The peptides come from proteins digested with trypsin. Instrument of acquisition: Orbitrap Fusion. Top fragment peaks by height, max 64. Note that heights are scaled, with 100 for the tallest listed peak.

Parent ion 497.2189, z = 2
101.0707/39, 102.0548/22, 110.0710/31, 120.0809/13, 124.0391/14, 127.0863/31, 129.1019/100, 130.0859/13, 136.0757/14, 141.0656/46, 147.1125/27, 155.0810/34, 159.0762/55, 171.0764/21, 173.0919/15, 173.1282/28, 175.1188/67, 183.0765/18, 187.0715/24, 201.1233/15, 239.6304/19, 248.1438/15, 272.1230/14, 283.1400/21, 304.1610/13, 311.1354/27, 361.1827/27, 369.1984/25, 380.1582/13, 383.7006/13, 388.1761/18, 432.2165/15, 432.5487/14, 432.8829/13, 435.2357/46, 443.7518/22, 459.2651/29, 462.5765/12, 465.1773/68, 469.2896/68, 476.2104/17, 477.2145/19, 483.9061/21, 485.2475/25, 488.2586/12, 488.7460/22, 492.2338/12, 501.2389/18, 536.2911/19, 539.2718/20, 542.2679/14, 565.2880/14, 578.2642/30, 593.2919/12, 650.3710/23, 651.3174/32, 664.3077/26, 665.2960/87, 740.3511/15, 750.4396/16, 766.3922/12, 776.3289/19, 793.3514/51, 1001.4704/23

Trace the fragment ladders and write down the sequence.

The precursor has m/z 497.2189 and charge 2+, which gives a neutral mass of 992.423 Da.

y ions read from the C-terminal end; the starting point is water plus a proton (19.018):
y1 175.1188: +156.1010 = R
y2 304.1610: +129.0422 = E
y3 465.1773: +161.0163 = C(+58.01)
y4 578.2642: +113.0869 = L/I
y5 665.2960: +87.0318 = S
y6 793.3514: +128.0554 = Q
Last y -> MH+ (whole peptide): 200.08 = possibly A + E

These singly charged ions give only part of the sequence: (200.08 Da)QSLC(cm)ER. I and L are not distinguished.

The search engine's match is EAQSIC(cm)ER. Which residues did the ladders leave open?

The gap of 200.08 is EA, calculated 200.080.
The peptide's calculated mass is 992.423 Da.

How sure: 0.99
Assigned peaks:
101.0707,imm(Q)
102.0548,a1
173.0919,a2
175.1188,y1
183.0765,b2-H2O
304.1610,y2
311.1354,b3-H2O
388.1761,y6-H2O^2
465.1773,y3
578.2642,y4
665.2960,y5
776.3289,y6-NH3
793.3514,y6